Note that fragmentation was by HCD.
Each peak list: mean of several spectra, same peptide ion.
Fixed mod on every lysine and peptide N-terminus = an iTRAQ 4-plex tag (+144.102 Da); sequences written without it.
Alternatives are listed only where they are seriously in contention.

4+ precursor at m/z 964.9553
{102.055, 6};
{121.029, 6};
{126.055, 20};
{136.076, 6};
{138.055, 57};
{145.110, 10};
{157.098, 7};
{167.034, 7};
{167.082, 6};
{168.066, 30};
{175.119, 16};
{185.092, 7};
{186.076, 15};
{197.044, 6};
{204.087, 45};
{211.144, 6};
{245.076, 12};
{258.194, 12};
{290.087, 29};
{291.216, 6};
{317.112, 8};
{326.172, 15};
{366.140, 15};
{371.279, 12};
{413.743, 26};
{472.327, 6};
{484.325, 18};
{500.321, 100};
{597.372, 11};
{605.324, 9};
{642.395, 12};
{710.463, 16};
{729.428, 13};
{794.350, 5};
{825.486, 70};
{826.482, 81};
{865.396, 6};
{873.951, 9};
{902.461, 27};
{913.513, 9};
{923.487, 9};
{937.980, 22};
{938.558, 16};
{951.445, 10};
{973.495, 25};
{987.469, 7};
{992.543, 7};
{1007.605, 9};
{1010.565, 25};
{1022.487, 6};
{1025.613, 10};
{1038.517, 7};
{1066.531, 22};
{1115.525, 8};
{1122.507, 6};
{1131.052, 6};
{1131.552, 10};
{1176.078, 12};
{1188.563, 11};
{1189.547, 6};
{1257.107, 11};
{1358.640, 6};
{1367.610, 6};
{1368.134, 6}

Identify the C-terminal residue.
R, arginine.

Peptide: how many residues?
Its length is 37 residues.

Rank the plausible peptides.
LLEPLDLSGGDEDEGEAAGGPRGDNAS[Phospho]PSPSGTPLVR
Confidence: 98%

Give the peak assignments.
175.119 -> y1, 484.325 -> y4, 642.395 -> y6, 729.428 -> y7, 826.482 -> y8, 413.743 -> y8^2, 913.513 -> y9, 1010.565 -> y10, 951.445 -> y19^2, 1022.487 -> y21^2, 1115.525 -> y23^2, 258.194 -> b1, 371.279 -> b2, 500.321 -> b3, 597.372 -> b4, 710.463 -> b5, 825.486 -> b6, 873.951 -> y18-H3PO4^2, 902.461 -> y19-H3PO4^2, 937.980 -> y20-H3PO4^2, 973.495 -> y21-H3PO4^2, 1066.531 -> y23-H3PO4^2, 1131.052 -> y24-H3PO4^2, 1188.563 -> y25-H3PO4^2, 1367.610 -> y29-H3PO4^2, 472.327 -> a3, 157.098 -> int(PS-CO), 167.082 -> int(PS-H2O), 185.092 -> int(PS), 211.144 -> int(PL), 245.076 -> int(DE), 317.112 -> int(SGGD), 326.172 -> int(PLD), 102.055 -> Imm-E, 145.110 -> cleaved tag, 1131.552 -> y24-H3PO4^2 isotope, 1368.134 -> y29-H3PO4^2 isotope

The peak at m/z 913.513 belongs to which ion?
The peak at m/z 913.513 is y9: the last 9 residues (SPSGTPLVR), charge 1+.